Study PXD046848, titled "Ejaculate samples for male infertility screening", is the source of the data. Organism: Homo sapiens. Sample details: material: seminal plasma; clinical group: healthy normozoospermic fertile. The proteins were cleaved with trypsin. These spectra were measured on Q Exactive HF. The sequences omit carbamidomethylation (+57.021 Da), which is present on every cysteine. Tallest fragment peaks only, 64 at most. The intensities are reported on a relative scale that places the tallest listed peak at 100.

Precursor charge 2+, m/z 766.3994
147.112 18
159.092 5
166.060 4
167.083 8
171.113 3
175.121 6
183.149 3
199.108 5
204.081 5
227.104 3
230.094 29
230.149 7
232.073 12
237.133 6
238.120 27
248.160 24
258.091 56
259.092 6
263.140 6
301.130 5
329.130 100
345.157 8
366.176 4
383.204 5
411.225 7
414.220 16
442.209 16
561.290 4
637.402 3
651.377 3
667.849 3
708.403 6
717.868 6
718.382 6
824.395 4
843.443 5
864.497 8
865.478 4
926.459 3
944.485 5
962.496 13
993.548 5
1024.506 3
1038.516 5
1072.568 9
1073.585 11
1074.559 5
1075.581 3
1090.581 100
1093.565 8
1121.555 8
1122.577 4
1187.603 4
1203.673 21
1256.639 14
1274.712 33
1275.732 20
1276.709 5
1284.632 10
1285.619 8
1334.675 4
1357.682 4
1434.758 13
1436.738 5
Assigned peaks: 1090.581 y9; 329.130 b3; 258.091 b2; 1274.712 y11; 230.094 a2; 248.160 y2; 1203.673 y10; 147.112 y1; 442.209 b4; 414.220 a4; 1256.639 a11; 1434.758 y12; 232.073 int. CA; 1284.632 b11; 1072.568 y9-18; 864.497 y7; 1121.555 b10; 345.157 int. CAL; 411.225 y3; 230.149 y2-18; 717.868 y12^2; 708.403 y6; 993.548 y8; 204.081 int. CA-28; 383.204 int. PER; 301.130 a3; 199.108 int. PE-28; 561.290 b10^2; 824.395 b7; 227.104 int. PE
Call: PCALPERPSLYTK (0.99)
Elemental formula: C68H110N18O20S
Matched intensity: 72%
Bonds covered: 10 of 12
Taxon: Homo sapiens
Termini: one end was not made by the enzyme
Order not fixed by the main ion series: P8-L10